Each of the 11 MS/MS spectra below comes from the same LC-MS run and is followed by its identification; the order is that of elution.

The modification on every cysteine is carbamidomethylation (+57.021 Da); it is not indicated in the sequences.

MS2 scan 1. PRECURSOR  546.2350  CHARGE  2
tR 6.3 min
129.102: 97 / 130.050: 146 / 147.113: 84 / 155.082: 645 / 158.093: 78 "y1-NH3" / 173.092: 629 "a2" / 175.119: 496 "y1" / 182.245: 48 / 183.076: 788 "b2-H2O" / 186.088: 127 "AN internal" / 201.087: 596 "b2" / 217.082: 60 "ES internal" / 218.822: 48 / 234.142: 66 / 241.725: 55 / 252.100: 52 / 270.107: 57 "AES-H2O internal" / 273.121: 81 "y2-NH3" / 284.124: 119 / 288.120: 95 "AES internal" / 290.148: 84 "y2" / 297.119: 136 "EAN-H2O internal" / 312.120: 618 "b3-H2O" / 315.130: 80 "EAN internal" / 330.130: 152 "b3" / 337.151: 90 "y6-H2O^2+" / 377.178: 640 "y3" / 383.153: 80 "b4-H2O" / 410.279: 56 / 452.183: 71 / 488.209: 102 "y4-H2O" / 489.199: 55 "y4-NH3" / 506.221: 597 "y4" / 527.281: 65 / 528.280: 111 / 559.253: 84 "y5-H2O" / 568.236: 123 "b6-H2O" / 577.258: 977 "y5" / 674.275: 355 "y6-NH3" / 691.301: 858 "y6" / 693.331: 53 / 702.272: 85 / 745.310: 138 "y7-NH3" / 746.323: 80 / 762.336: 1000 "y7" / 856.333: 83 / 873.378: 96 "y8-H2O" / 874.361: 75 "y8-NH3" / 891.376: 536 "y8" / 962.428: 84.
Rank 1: EAEANAESDR
ID confidence: 99%
Residues whose order the peaks leave open: E1-A2

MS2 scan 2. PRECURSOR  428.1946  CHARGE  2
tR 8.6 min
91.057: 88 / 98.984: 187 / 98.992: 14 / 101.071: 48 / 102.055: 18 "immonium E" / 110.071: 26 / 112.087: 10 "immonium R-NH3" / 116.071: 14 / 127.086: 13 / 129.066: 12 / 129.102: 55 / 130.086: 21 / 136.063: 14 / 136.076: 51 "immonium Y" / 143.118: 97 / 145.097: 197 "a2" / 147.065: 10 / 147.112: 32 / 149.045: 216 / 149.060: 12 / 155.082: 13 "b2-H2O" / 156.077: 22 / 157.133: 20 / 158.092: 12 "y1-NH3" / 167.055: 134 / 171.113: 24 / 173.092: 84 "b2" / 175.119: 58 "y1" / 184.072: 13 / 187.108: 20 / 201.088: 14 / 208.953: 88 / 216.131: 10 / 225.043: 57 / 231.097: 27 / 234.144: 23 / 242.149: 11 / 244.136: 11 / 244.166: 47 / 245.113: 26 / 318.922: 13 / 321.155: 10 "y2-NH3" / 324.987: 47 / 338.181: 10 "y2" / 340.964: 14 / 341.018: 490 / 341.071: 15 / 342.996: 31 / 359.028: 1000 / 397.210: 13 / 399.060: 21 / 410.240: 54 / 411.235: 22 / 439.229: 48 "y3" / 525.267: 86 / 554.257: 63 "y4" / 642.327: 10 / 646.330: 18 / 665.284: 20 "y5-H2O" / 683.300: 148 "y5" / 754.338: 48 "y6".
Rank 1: TAEDTYR
ID confidence: 99%
Residues whose order the peaks leave open: none

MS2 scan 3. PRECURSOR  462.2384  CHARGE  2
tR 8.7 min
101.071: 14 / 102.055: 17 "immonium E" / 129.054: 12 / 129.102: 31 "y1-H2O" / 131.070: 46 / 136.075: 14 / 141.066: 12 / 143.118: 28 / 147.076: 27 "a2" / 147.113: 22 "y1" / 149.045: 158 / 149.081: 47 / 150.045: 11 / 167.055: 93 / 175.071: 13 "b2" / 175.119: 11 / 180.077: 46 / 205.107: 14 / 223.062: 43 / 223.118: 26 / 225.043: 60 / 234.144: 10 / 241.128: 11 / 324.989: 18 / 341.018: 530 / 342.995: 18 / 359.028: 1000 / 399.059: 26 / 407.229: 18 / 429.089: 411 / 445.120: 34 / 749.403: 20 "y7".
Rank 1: SSSETATLK
ID confidence: 90%
Residues whose order the peaks leave open: S3-L8

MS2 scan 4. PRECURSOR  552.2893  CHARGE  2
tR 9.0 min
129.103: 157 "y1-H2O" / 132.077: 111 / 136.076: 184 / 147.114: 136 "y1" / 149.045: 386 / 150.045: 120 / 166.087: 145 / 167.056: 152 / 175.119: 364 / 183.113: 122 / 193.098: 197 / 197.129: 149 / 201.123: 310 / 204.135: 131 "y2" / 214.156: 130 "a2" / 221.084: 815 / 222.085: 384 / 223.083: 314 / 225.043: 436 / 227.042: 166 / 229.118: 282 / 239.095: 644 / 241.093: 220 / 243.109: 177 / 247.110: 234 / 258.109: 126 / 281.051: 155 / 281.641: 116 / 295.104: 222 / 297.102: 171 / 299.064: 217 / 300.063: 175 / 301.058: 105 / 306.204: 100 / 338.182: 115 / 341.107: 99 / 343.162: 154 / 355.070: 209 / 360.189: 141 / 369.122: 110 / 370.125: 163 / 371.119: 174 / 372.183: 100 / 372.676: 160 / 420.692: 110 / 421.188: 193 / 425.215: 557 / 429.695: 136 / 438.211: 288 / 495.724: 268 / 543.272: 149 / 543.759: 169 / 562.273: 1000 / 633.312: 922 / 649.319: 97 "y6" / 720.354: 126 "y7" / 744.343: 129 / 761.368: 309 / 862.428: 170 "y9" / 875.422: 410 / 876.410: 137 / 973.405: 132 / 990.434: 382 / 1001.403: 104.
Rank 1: QLAAATQSEGK
ID confidence: 90%
Residues whose order the peaks leave open: Q1-L2, T6-E9
Probable co-eluting peptide: LDNQAHSYR/2 at m/z 552.26, with 175.119 = y1; 229.118 = b2; 338.182 = y2; 343.162 = b3; 425.215 = y3; 562.273 = y4; 633.312 = y5; 761.368 = y6; 875.422 = y7

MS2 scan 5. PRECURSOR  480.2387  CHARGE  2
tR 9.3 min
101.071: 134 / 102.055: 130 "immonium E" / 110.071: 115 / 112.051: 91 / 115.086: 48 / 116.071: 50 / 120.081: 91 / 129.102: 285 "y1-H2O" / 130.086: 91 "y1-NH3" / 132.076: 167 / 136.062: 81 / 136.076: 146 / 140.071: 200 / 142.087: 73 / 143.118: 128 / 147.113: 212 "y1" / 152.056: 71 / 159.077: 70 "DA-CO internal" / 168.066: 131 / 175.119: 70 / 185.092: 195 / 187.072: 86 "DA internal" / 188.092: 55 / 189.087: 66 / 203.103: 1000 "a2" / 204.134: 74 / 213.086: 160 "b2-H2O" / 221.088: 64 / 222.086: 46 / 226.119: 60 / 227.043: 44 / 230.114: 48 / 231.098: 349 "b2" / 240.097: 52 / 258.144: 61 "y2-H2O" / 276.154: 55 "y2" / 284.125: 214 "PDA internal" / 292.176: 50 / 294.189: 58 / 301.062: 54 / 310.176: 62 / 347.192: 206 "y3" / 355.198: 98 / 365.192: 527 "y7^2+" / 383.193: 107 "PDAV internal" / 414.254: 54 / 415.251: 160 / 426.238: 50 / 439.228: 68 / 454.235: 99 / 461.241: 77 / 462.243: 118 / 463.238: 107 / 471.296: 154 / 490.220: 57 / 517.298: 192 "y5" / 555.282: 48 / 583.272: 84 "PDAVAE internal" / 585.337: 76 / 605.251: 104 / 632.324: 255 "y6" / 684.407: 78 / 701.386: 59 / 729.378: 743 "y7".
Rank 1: TEPDAVAEK
ID confidence: 99%
Residues whose order the peaks leave open: T1-E2, A5-V6

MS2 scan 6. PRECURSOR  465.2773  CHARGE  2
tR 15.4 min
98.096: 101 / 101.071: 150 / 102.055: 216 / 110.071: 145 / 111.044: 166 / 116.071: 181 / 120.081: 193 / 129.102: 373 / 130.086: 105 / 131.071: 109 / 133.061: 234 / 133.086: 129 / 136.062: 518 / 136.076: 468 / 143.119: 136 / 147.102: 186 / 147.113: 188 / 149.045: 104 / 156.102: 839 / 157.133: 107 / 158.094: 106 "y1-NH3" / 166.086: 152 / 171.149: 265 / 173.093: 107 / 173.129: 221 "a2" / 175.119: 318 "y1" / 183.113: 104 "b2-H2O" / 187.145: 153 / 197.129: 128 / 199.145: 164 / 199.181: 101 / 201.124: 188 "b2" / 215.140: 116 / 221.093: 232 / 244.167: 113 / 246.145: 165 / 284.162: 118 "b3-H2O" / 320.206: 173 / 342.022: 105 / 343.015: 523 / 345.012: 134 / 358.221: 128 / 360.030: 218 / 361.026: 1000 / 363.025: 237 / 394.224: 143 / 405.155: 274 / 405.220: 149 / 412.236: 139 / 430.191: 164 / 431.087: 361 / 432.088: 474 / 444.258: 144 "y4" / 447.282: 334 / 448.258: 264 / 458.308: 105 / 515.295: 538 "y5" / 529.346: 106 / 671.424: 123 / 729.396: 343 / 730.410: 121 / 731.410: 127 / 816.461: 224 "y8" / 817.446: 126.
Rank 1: ISTIAAPTR
ID confidence: 90%
Residues whose order the peaks leave open: T3-I4, A6-T8

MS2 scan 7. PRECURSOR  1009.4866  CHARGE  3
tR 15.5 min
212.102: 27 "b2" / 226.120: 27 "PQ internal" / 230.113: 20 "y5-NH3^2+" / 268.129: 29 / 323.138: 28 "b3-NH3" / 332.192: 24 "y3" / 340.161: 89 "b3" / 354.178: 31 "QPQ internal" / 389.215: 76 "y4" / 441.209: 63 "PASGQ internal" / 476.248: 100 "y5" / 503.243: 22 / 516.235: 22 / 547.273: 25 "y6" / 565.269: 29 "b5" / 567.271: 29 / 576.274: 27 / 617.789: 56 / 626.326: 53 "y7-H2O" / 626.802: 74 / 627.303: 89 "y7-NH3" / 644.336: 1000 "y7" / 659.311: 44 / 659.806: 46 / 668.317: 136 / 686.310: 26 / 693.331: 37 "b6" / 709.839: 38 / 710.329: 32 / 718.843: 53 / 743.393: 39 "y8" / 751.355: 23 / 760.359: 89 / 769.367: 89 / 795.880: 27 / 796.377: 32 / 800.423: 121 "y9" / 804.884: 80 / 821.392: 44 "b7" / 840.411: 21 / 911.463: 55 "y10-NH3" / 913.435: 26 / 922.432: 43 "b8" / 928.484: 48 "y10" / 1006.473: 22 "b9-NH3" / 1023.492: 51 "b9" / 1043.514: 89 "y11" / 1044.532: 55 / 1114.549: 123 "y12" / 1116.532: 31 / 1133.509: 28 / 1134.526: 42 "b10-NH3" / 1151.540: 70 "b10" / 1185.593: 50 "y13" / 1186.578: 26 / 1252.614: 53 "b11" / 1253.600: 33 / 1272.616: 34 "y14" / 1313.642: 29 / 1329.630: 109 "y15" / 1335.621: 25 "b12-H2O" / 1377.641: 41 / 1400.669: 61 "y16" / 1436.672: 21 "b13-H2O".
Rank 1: NPQPQQQTTQTTTTAAGSAADQGVPASGQGK
ID confidence: 99%
Residues whose order the peaks leave open: N1-P2, P4-Q5, T12-A15, Q29-K31

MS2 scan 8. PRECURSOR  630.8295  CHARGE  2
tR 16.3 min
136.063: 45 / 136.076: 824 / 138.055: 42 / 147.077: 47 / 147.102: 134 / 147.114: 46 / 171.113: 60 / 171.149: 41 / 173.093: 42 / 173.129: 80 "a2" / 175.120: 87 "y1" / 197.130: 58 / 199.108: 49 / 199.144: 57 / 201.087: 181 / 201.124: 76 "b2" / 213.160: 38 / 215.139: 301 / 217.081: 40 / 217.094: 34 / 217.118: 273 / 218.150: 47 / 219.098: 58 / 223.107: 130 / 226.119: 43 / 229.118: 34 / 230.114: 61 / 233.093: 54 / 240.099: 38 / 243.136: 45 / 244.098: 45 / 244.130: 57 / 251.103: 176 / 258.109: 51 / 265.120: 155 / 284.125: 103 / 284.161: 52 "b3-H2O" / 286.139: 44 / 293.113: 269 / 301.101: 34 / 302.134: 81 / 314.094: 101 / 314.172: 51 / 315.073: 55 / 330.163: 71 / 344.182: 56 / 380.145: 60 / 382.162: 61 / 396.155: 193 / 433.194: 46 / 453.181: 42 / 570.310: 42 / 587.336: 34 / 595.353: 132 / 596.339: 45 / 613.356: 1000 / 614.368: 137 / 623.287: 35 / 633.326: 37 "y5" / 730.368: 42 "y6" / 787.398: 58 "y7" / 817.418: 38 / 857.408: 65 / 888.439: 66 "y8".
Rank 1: ISTATGPTEIDR
ID confidence: 90%
Residues whose order the peaks leave open: I1-S2, T3-A4, T8-D11

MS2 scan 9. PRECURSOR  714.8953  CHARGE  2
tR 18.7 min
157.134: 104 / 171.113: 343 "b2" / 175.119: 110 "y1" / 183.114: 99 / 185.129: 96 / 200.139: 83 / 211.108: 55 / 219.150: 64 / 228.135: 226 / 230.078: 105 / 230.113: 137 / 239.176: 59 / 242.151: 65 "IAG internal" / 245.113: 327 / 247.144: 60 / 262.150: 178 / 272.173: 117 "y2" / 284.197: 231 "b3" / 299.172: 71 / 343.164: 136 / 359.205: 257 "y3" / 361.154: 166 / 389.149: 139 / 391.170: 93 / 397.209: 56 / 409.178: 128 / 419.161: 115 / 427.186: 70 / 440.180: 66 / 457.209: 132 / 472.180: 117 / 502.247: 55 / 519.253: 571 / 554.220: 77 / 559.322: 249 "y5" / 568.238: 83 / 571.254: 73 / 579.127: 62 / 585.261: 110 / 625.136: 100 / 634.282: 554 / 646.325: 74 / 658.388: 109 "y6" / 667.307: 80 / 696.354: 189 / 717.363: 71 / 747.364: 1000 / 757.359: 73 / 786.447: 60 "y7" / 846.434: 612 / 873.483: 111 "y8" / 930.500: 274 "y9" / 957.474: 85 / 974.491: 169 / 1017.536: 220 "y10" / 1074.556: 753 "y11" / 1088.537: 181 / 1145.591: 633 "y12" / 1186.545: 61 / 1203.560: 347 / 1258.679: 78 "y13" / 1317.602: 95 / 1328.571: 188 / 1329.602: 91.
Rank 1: VAIAGSGSQVTVSPR
ID confidence: 99%
Residues whose order the peaks leave open: V1-A2, T11-V12
Probable co-eluting peptide: INDNQVIDGAESR/2 at m/z 715.85, with 228.135 = b2; 262.150 = y2; 343.164 = b3; 519.253 = y5; 585.261 = b5; 634.282 = y6; 747.364 = y7; 846.434 = y8; 974.491 = y9; 1088.537 = y10; 1203.560 = y11; 1317.602 = y12

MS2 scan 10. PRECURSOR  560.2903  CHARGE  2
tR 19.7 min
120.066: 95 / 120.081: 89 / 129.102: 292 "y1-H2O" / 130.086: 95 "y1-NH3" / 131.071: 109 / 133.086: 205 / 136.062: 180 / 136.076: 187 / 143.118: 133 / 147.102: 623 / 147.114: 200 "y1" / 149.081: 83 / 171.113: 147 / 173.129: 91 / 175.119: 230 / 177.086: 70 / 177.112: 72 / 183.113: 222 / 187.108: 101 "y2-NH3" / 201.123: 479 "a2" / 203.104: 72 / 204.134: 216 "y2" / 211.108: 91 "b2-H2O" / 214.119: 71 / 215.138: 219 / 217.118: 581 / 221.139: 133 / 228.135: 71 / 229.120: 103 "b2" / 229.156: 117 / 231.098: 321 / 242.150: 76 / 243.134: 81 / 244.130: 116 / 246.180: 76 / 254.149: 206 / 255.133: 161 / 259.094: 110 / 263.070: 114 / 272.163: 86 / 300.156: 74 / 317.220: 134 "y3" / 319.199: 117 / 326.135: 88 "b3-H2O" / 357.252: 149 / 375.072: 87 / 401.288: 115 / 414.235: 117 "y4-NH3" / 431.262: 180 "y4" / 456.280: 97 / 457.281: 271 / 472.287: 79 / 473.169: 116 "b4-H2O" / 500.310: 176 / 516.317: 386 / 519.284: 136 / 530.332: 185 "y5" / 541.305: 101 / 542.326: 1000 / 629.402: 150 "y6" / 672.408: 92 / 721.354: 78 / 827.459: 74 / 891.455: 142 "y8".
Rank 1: EVDM[Oxidation]VVNIGK
ID confidence: 99%
Residues whose order the peaks leave open: E1-V2, D3-M4

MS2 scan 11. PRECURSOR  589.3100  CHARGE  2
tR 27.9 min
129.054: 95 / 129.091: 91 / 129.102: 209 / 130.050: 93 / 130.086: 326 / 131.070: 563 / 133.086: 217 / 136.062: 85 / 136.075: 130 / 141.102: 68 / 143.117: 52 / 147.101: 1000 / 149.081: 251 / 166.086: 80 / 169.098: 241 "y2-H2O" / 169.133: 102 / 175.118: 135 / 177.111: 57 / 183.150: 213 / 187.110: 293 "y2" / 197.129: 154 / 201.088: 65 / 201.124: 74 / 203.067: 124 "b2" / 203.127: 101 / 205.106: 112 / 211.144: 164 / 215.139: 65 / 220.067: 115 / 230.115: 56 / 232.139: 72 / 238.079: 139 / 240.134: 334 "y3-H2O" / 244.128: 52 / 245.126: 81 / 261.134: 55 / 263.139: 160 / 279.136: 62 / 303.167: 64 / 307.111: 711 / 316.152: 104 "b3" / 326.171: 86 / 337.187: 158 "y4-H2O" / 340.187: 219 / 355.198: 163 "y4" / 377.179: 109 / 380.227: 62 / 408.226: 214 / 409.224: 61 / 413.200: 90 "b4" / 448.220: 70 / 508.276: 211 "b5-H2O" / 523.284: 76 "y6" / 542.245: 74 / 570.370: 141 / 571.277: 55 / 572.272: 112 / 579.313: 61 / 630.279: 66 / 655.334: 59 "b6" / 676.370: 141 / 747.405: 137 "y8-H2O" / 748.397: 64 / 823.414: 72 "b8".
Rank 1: SDLPIEPAPAAP
ID confidence: 90%
Residues whose order the peaks leave open: S1-D2, I5-E6, P7-A8, P9-A10, A11-P12

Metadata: Digestion: trypsin. Instrument: Orbitrap Exploris 240; fragmentation: HCD.